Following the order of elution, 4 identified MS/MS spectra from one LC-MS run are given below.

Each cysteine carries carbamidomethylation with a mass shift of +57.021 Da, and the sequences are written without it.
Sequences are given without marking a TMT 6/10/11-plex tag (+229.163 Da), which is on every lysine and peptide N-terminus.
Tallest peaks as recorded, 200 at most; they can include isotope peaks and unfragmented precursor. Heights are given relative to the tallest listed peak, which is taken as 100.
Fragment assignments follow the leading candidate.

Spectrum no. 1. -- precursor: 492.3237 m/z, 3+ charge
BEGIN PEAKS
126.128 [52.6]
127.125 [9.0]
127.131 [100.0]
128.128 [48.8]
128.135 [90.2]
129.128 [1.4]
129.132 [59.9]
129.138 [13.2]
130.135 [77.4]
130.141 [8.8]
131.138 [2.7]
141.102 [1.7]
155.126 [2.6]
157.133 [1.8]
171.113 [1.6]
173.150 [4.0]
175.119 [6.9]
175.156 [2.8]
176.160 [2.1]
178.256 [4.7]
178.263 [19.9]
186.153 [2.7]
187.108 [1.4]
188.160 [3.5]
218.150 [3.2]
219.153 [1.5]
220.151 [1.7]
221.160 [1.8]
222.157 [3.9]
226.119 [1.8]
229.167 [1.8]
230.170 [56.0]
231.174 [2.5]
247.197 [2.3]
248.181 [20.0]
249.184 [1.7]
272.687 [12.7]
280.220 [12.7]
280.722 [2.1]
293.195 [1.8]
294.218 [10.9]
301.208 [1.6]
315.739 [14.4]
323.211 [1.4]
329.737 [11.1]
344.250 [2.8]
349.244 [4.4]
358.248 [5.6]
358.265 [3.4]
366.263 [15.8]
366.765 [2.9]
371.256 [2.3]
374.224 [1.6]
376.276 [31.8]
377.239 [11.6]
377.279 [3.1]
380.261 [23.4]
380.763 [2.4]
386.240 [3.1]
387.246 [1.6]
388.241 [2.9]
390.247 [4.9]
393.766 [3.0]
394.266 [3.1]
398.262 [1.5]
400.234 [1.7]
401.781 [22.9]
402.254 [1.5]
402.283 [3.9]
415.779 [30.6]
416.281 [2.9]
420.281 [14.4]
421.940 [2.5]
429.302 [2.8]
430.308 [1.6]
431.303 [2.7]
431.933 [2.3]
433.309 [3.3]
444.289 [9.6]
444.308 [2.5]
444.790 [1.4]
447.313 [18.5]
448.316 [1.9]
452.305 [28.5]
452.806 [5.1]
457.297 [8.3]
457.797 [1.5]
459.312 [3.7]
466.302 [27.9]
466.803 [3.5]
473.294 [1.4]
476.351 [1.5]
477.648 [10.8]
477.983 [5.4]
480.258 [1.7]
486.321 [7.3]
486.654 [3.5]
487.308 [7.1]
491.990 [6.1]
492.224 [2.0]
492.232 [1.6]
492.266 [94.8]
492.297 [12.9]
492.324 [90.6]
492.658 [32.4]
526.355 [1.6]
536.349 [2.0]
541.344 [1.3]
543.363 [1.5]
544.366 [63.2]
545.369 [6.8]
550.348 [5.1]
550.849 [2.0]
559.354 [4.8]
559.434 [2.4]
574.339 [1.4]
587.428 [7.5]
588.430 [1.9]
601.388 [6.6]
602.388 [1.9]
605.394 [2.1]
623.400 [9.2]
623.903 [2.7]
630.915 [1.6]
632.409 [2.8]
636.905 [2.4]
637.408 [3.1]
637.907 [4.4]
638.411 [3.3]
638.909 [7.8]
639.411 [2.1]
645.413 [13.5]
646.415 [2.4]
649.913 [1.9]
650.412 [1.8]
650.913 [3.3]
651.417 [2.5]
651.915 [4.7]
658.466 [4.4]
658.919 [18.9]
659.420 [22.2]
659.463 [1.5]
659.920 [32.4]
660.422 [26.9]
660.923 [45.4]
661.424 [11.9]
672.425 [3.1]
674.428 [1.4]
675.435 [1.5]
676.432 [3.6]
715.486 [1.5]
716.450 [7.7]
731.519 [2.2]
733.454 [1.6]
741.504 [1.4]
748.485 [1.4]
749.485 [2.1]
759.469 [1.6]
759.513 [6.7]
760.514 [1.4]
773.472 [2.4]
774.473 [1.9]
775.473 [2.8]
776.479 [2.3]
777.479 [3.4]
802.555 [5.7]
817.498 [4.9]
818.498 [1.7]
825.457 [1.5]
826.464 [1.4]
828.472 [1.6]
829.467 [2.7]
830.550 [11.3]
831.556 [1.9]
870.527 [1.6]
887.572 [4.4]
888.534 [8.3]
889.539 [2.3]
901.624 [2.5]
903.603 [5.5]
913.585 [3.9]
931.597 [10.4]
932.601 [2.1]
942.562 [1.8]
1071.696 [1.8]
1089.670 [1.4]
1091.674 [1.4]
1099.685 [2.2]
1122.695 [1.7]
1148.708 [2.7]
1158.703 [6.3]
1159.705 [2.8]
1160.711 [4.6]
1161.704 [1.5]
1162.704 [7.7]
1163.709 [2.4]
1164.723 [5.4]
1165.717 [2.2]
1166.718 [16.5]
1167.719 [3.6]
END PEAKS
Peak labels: y1 +K 376.276, y2 +A 447.313, y3 +P 544.366, y3^2+ 272.687, y4 +T 645.413, y4^2+ 323.211, y5 +A 716.450, y6 +T 817.498, y7 +A 888.534, b1 +K 587.428, b1^2+ 294.218, b2 +A 658.466, b2^2+ 329.737, b3 +T 759.513, b3^2+ 380.261, b4 +A 830.550, b4^2+ 415.779, b5 +T 931.597, b5^2+ 466.302, b7 +PA 1099.685, b7^2+ 550.348, y1-18 358.265, y2-18 429.302, y3-18 526.355, y7-18 870.527, b3-18 741.504, b3-18^2+ 371.256, b5-18 913.585, b5-18^2+ 457.297, b7-18^2+ 541.344, a1 559.434, a3 731.519, a4 802.555, a5 903.603, a7 1071.696, p-18^3+ 486.321, p^3+ 492.324, tag ion 230.170, tag reporter 126.128, tag reporter 127.125, tag reporter 127.131, tag reporter 128.128, tag reporter 128.135, tag reporter 129.128, tag reporter 129.132, tag reporter 129.138, tag reporter 130.135, tag reporter 130.141, tag reporter 131.138, tag ion M+1 231.174, y1 M+1 377.279, b3^2+ M+1 380.763, b4^2+ M+1 416.281, y2-18 M+1 430.308, y2 M+1 448.316, b5-18^2+ M+1 457.797, b5^2+ M+1 466.803, p-18^3+ M+1 486.654, p^3+ M+1 492.658, y3 M+1 545.369, b7^2+ M+1 550.849, b1 M+1 588.430, y4 M+1 646.415, b2 M+1 659.463, b3 M+1 760.514, y6 M+1 818.498, b4 M+1 831.556, y7 M+1 889.539, b5 M+1 932.601
Call: KATATPAK
Probability: 99%
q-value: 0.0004 | Order taken from the database: none

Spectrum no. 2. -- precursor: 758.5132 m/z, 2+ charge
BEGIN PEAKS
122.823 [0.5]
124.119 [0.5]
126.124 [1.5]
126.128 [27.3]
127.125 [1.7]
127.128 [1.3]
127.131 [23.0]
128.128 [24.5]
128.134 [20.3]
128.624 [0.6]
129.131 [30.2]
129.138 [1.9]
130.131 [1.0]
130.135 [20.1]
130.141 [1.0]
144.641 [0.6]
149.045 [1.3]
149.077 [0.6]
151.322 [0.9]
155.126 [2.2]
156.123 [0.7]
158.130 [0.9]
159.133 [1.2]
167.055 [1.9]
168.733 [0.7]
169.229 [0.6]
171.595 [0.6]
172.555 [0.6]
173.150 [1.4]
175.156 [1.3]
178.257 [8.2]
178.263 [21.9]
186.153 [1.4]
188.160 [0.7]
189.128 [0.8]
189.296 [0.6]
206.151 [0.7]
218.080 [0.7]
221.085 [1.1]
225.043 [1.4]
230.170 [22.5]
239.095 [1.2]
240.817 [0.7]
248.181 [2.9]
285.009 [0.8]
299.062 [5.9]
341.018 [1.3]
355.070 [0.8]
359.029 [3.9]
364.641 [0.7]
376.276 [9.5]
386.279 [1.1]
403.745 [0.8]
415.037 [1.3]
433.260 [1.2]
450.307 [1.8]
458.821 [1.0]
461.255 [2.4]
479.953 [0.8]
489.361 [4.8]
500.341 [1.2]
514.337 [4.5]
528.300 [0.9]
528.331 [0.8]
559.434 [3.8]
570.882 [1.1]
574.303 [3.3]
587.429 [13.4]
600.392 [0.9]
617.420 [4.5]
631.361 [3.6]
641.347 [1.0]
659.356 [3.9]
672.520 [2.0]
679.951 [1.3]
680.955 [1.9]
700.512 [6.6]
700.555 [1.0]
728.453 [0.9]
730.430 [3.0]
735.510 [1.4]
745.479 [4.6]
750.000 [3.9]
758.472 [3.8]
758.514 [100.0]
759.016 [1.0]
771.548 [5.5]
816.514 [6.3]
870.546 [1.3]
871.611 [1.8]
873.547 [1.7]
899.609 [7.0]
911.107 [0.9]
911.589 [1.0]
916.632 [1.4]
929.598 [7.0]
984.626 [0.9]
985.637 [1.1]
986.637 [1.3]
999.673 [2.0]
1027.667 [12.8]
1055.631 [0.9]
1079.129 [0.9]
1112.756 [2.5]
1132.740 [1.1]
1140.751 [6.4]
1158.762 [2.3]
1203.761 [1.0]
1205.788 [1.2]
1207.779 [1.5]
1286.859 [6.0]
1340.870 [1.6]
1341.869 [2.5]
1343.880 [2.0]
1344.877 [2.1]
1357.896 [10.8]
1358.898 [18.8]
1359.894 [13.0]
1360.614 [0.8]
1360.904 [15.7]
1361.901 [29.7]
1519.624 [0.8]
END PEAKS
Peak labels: y1 +K 376.276, y2 +I 489.361, y3 +Q 617.420, y4 +Q 745.479, y5 +A 816.514, y6 +L 929.598, b1 +K 587.429, b2 +L 700.512, b3 +A 771.548, b4 +Q 899.609, b4^2+ 450.307, b5 +Q 1027.667, b5^2+ 514.337, b6 +I 1140.751, b6^2+ 570.882, y3-17 600.392, y4-17 728.453, a1 559.434, a2 672.520, a4 871.611, a5 999.673, a6 1112.756, p-17^2+ 750.000, p^2+ 758.514, tag ion 230.170, tag reporter 126.124, tag reporter 126.128, tag reporter 127.125, tag reporter 127.128, tag reporter 127.131, tag reporter 128.128, tag reporter 128.134, tag reporter 129.131, tag reporter 129.138, tag reporter 130.131, tag reporter 130.135, tag reporter 130.141, p^2+ M+1 759.016
Call: KLAQQIK
Probability: 98%
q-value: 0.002 | Order taken from the database: none

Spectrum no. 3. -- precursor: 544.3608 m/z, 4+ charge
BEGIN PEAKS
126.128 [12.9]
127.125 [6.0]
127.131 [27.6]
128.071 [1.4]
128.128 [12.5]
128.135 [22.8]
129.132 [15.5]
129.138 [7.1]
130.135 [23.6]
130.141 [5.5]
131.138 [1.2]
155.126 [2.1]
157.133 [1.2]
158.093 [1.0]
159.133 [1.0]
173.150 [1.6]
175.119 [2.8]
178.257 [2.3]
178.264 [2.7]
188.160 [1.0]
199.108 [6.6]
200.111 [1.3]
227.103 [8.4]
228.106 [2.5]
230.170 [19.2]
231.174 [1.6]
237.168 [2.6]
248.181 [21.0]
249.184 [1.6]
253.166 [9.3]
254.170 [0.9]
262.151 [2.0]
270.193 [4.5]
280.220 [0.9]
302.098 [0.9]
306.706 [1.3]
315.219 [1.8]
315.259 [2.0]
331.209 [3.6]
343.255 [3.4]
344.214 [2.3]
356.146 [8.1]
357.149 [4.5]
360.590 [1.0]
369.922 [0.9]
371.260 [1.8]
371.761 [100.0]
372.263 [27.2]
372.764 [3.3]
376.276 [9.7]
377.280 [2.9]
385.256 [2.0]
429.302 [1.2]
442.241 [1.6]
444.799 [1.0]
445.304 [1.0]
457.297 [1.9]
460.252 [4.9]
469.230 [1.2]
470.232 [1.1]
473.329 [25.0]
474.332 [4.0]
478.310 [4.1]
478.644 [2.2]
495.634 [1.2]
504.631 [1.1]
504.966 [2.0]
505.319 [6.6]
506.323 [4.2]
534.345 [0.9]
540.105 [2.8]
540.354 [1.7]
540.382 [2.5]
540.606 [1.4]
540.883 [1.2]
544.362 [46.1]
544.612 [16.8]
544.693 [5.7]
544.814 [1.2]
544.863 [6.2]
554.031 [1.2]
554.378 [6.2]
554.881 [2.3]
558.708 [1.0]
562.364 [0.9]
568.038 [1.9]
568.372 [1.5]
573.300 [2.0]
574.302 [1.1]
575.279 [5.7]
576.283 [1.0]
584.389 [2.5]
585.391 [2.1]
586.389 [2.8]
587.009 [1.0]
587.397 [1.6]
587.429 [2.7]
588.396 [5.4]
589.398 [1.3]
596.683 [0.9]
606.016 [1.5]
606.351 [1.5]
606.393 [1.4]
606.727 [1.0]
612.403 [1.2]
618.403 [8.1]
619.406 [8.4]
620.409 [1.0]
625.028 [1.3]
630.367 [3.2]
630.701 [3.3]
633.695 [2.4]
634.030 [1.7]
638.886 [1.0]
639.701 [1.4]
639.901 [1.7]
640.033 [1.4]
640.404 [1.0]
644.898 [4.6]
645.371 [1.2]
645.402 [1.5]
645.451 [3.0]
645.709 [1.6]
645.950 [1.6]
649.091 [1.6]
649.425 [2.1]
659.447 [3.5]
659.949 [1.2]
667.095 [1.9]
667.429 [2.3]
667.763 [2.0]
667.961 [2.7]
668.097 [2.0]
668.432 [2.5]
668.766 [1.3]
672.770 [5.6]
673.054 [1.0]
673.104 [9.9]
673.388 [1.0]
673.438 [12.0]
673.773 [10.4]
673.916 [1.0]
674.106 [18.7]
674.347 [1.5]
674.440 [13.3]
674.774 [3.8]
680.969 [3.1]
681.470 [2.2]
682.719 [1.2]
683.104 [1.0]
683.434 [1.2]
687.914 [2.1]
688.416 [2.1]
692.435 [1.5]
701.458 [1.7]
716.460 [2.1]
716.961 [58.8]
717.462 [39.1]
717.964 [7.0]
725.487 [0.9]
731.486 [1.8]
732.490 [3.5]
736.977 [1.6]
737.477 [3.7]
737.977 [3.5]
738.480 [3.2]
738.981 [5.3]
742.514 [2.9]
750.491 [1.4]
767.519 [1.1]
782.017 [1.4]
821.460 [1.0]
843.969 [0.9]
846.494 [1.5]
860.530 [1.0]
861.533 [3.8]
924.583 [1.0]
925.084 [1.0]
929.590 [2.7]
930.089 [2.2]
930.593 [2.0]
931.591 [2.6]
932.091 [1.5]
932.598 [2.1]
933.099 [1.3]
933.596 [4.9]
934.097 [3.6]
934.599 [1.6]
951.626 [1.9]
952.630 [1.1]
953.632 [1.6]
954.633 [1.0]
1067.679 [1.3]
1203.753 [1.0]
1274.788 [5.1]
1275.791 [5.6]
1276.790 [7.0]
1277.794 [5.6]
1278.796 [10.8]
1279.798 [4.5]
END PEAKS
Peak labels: y1 +K 376.276, y2 +P 473.329, y2^2+ 237.168, y3^2+ +R 315.219, y4 +L 742.514, y4^2+ 371.761, y7 +PLD 1067.679, y7^2+ 534.345, b1 +K 587.429, b2 +Y 750.491, b3^2+ +K 554.378, b3^3+ 369.922, b5^2+ +PL 659.447, b6^2+ +D 716.961, b6^3+ 478.310, b8^3+ +LR 568.038, y3-17 612.403, y3-17^2+ 306.706, y4-17 725.487, p-17^4+ 540.105, p^4+ 544.362, LR internal 270.193, KPLD internal 683.434, tag ion 230.170, tag reporter 126.128, tag reporter 127.125, tag reporter 127.131, tag reporter 128.128, tag reporter 128.135, tag reporter 129.132, tag reporter 129.138, tag reporter 130.135, tag reporter 130.141, tag reporter 131.138, tag ion M+1 231.174, y4^2+ M+1 372.263, y4^2+ M+2 372.764, y1 M+1 377.280, y2 M+1 474.332, b6^3+ M+1 478.644, p-17^4+ M+1 540.354, p-17^4+ M+2 540.606, p^4+ M+1 544.612, p^4+ M+2 544.863, b3^2+ M+1 554.881, b8^3+ M+1 568.372, b5^2+ M+1 659.949, b6^2+ M+1 717.462, b6^2+ M+2 717.964
Call: KYKPLDLRPK
Probability: 99%
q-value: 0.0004 | Order taken from the database: P4-L5

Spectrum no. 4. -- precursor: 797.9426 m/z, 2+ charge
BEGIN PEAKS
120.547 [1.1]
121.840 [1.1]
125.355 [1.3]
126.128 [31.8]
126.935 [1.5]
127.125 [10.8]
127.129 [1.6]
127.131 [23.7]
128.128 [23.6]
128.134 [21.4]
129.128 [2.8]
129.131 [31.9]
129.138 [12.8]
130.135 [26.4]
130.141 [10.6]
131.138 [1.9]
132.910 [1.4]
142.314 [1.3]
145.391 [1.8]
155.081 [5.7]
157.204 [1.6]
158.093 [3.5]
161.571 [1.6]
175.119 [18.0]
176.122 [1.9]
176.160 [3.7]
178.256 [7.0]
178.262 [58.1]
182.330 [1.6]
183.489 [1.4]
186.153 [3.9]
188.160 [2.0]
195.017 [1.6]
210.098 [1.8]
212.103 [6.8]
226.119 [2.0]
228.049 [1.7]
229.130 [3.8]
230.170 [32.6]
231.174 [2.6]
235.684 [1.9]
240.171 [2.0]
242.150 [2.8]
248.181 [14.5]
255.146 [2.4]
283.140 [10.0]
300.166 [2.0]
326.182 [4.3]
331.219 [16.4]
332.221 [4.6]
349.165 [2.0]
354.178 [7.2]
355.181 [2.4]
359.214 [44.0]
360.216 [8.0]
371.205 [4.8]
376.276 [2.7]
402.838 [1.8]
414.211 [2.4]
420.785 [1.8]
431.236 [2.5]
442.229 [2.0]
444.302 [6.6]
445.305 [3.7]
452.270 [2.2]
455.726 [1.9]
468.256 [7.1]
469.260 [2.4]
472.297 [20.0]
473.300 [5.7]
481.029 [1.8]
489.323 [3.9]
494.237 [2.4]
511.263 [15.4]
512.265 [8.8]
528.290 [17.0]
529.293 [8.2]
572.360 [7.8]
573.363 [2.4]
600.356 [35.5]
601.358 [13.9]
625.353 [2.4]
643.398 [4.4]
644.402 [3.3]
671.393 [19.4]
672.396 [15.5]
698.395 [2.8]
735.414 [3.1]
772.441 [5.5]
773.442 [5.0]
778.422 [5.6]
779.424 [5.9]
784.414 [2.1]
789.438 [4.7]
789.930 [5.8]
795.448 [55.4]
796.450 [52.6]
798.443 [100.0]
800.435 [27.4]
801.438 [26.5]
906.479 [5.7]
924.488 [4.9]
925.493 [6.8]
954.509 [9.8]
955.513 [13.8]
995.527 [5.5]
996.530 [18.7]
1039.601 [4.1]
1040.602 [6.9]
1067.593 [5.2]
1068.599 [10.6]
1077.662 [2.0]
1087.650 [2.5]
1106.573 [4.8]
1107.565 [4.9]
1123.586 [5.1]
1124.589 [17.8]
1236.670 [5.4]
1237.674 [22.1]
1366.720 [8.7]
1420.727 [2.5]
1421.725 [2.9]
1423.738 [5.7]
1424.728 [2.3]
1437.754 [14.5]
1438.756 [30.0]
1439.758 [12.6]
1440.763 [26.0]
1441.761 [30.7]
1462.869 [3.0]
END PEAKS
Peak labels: y1 +R 175.119, y5 431.236, y6 +P 528.290, y8 +GL 698.395, y9 +P 795.448, y10 +E 924.488, y11 +A 995.527, y12 +Q 1123.586, y13 +L 1236.670, b1 +E 359.214, b2 +L 472.297, b3 +Q 600.356, b4 +A 671.393, b5 +E 800.435, b7 +PG 954.509, b8 +L 1067.593, y1-17 158.093, y2-17 229.130, y3-17 300.166, y5-17 414.211, y6-17 511.263, y9-17 778.422, y10-18 906.479, a1 331.219, a2 444.302, a3 572.360, a4 643.398, a5 772.441, a8 1039.601, PG internal 155.081, PGG internal 212.103, LQ internal 242.150, PGGA internal 283.140, PGGAA internal 354.178, LQAE internal 442.229, tag ion 230.170, tag reporter 126.128, tag reporter 127.125, tag reporter 127.129, tag reporter 127.131, tag reporter 128.128, tag reporter 128.134, tag reporter 129.128, tag reporter 129.131, tag reporter 129.138, tag reporter 130.135, tag reporter 130.141, tag reporter 131.138, y1 M+1 176.122, tag ion M+1 231.174, a1 M+1 332.221, PGGAA internal M+1 355.181, b1 M+1 360.216, a2 M+1 445.305, b2 M+1 473.300, y6-17 M+1 512.265, y6 M+1 529.293, a3 M+1 573.363, b3 M+1 601.358, a4 M+1 644.402, b4 M+1 672.396, a5 M+1 773.442, y9 M+1 796.450, b5 M+1 801.438
Call: ELQAEPGLPGGAAR
Probability: 99%
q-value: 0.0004 | Order taken from the database: G10-A13

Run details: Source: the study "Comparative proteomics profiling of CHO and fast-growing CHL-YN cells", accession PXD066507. The biological source of the sample is Cricetulus griseus. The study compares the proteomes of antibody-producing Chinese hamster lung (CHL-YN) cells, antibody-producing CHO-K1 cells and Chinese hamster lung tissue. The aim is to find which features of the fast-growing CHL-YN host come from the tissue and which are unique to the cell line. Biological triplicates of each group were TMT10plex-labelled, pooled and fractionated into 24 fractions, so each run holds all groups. Experimental condition: tmt channels: CHO-K1-IgG cells, CHL-YN-IgG cells, lung tissue (triplicates); fraction: 23. Protease for the digest: trypsin. MS/MS on Orbitrap Fusion Lumos, fragmentation by HCD.